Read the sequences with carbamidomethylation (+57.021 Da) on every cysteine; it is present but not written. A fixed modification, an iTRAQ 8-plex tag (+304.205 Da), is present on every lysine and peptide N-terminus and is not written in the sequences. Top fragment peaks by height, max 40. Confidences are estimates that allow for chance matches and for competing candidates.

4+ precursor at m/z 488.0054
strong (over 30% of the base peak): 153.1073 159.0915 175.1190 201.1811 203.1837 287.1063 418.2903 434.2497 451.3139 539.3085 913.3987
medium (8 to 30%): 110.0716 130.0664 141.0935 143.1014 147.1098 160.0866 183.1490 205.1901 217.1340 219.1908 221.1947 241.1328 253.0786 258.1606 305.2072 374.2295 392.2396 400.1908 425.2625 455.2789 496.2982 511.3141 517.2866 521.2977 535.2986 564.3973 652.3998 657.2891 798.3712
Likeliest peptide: SFLVWVN[+0.9840]EEDHLR
Chance of being right: 99%
Not ruled out: none found
Mods: deamidation on N7
Elemental formula: C82[13C]7H133N22[15N]O26
Monoisotopic mass: 1947.9997 Da
Mass error: -3.7 ppm
Intensity explained: 27%
Bonds covered: 8 of 12
Measured neutral mass: 1947.992 Da
Interpreted peaks:
175.1190	y1
425.2625	y3
798.3712	y6
913.3987	y7
400.1908	y9^3
392.2396	b1
539.3085	b2
652.3998	b3
521.2977	b2-H2O
511.3141	a2
110.0716	imm H
159.0915	imm W

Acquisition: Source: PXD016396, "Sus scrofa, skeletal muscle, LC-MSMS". This sample is of Sus scrofa domesticus origin. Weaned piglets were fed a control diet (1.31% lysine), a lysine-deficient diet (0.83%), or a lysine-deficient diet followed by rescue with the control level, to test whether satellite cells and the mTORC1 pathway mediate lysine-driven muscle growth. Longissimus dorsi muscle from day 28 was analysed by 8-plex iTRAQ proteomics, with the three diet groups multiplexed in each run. Sample details: run type: fraction series; strain: Duroc x Landrace x Large White crossbred; material: longissimus dorsi skeletal muscle; multiplexed diets: control (1.31% lysine), lysine deficiency (0.83% lysine), lysine rescue, pooled reference; fraction: 12. Proteolysis was carried out with trypsin. The instrument in this experiment was Orbitrap Fusion; ions were fragmented by HCD.